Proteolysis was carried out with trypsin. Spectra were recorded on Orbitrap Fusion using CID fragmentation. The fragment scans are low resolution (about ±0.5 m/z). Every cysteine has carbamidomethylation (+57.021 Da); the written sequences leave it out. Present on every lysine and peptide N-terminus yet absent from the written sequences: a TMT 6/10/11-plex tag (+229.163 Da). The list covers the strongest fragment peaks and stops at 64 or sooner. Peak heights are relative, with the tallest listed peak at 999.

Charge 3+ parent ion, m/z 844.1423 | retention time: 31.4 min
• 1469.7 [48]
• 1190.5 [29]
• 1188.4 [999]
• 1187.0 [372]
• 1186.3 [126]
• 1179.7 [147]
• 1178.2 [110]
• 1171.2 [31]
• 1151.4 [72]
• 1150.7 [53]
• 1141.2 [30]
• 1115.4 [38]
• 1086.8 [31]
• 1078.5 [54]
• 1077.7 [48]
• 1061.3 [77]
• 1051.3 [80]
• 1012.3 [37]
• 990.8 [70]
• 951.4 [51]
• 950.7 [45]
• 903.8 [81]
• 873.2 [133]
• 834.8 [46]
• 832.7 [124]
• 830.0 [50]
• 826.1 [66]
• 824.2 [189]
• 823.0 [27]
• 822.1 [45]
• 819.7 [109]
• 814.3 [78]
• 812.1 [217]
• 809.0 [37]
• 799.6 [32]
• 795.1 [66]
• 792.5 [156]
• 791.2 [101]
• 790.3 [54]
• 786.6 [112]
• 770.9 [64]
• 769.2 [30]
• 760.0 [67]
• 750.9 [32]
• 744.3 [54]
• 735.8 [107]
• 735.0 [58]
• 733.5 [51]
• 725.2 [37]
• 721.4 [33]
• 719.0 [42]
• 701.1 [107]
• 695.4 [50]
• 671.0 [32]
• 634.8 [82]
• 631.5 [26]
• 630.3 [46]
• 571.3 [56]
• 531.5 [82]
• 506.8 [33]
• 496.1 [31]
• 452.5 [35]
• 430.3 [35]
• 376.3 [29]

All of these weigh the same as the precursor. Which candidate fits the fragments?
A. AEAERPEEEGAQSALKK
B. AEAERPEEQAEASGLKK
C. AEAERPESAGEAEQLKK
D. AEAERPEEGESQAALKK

AEAERPEEQAEASGLKK, candidate B.

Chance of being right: 0.99
Fragment ions: 376.3 y1, 903.8 y4, 452.5 y4++, 990.8 y5, 496.1 y5++, 531.5 y6++, 760.0 y10++, 873.2 y12++, 951.4 y13++, 634.8 y13+++, 1051.3 y15++, 701.1 y15+++, 430.3 b2, 630.3 b4, 786.6 b5, 571.3 b8++, 671.0 b10++, 1469.7 b11, 735.8 b11++, 770.9 b12++